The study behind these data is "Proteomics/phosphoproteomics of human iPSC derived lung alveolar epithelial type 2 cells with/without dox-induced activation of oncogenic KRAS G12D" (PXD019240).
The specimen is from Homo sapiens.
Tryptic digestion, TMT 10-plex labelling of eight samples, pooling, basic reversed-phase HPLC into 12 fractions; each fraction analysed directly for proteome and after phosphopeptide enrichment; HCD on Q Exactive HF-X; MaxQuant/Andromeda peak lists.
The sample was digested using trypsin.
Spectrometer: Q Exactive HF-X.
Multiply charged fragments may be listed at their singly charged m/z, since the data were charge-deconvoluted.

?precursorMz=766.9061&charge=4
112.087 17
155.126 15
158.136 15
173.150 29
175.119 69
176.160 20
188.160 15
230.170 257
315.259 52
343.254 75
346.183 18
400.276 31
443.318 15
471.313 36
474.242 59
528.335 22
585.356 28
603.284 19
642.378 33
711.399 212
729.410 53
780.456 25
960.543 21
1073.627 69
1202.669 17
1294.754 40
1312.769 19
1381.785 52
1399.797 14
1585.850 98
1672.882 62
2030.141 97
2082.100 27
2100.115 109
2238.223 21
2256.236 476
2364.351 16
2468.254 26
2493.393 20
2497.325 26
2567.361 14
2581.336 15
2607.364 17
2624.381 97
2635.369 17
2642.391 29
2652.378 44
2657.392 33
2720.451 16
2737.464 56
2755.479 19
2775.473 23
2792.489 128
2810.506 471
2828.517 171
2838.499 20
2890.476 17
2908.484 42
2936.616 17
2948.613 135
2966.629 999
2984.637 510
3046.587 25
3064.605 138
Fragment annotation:
  112.087 immonium R-NH3
  175.119 y1
  230.170 tag ion
  315.259 a1
  343.254 b1
  346.183 y3
  400.276 b2
  443.318 a3
  471.313 b3
  474.242 y4
  528.335 b4
  585.356 b5
  603.284 y5
  642.378 b6
  711.399 b7-H3PO4
  960.543 y6
  1073.627 y7
  1202.669 y8
  1294.754 b10-H3PO4
  1381.785 b11-H3PO4
  1585.850 y12
  1672.882 y13
  2030.141 y14
  2238.223 y16-H2O
  2256.236 y16
  2364.351 b18-H3PO4
  2493.393 b19-H3PO4
  2567.361 y21-H3PO4
  2624.381 y22-H3PO4
  2890.476 b22
  3064.605 precursor
Sequences that fit:
1) [TMT6plex]-LGAGGGS[Phospho]PEK[TMT6plex]SPSAQELK[TMT6plex]EQGNR, likely, 80%
2) [TMT6plex]-LGAGGGSPEK[TMT6plex]S[Phospho]PSAQELK[TMT6plex]EQGNR, long shot, 20%
Too few site-determining ions to place the modification firmly.
Protein match: E3 ubiquitin-protein ligase CHIP (STUB1, Q9UNE7)